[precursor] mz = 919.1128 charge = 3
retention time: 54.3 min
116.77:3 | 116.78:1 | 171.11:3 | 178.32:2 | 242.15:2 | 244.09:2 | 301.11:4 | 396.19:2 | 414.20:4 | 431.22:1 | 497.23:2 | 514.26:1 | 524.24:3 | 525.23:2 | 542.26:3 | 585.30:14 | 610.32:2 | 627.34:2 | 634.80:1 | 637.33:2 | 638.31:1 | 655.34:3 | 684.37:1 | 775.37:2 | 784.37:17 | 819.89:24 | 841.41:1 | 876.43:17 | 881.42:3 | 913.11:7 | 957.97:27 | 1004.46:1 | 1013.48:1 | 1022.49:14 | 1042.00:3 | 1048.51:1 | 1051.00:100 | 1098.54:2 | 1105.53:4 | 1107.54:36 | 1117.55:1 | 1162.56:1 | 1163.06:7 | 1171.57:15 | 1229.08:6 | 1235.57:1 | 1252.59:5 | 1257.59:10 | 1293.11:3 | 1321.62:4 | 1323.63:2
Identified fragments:
* 171.11 = b2
* 242.15 = b3
* 244.09 = int(DQ)
* 301.11 = int(GDQ)
* 396.19 = b5-H2O
* 414.20 = b5
* 524.24 = b6-H2O
* 525.23 = b6-NH3
* 542.26 = b6
* 627.34 = a7
* 634.80 = y12^2
* 637.33 = b7-H2O
* 638.31 = b7-NH3
* 655.34 = b7
* 775.37 = y15-H2O^2
* 784.37 = y15^2
* 819.89 = y16^2
* 841.41 = b9
* 876.43 = y17^2
* 881.42 = y26^3
* 913.11 = precursor-H2O^3
* 957.97 = y18^2
* 1004.46 = b10
* 1013.48 = y19-H2O^2
* 1022.49 = y19^2
* 1042.00 = y20-H2O^2
* 1051.00 = y20^2
* 1098.54 = y21-H2O^2
* 1107.54 = y21^2
* 1117.55 = b11
* 1162.56 = y22-H2O^2
* 1163.06 = y22-NH3^2
* 1171.57 = y22^2
* 1229.08 = y23^2
* 1257.59 = y24^2
* 1293.11 = y25^2
* 1321.62 = y26^2
Candidate peptides:
1) LGAGDQLGEYIAPTTSSSSGNSAPYRR: very strong, 99%
Modified residues: none; Calculated mass: 2754.3209 Da; Precursor error: -1.6 ppm; Matched intensity: 89%; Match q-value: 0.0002; Neutral mass: 2754.317 Da; Order not fixed by the main ion series: P13-T15, S16-R27
Likely interfering peptide: SALNQAFGGGSYVPPSER, 2+, precursor 918.95. Ions: b5 514.26, b6 585.30, y6 684.37, y10 1048.51, y11 1105.53, b13 1252.59, y13 1323.63

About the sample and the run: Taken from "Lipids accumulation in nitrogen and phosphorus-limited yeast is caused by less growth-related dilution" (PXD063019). Species in the dataset: Yarrowia lipolytica and Rhodotorula toruloides. Recorded for this sample: strain: IFO0880; material: cells; method: label-free data-dependent acquisition, Orbitrap Fusion Lumos. The protease here was trypsin. Fragmentation was done with HCD.